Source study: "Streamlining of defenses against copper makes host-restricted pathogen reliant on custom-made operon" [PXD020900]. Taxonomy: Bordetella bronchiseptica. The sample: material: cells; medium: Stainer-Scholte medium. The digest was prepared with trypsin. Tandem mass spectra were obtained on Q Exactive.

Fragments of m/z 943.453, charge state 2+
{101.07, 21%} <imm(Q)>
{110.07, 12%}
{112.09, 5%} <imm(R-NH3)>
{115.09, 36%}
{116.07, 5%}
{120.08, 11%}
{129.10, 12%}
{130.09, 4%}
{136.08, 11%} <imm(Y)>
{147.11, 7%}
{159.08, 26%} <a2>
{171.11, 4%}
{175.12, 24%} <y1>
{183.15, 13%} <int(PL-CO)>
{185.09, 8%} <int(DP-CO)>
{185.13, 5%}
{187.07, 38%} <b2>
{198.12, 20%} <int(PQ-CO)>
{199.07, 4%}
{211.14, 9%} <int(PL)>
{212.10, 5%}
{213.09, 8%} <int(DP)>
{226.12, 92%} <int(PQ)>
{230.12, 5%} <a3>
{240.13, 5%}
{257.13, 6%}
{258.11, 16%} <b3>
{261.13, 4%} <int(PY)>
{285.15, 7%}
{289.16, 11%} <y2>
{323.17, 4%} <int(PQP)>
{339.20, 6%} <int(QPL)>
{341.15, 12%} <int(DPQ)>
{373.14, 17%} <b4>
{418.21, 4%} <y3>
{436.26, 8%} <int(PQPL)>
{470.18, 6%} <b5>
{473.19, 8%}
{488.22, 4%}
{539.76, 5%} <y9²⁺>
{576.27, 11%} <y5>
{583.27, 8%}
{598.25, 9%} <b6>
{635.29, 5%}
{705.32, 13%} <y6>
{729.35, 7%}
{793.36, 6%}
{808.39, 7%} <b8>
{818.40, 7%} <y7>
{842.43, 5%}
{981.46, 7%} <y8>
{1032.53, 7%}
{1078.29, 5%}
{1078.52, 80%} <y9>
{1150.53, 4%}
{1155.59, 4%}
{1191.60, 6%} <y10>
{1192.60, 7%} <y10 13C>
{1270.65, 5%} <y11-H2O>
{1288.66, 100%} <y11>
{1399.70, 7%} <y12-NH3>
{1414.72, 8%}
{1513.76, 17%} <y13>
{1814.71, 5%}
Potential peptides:
* DAADPQPLPYLESAENR | 99%
Mods: none
Molecular formula: C81H124N22O30
Theoretical neutral mass: 1884.8854 Da
Explained intensity: 77%
Bond coverage: 14 of 16
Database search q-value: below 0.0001
Source protein: fumarylacetoacetase (fahA, A0ABR4RMW5)
Location: 290-306
Observed mass: 1884.891 Da
Stretches of unproven order: D1-A2, S13-A14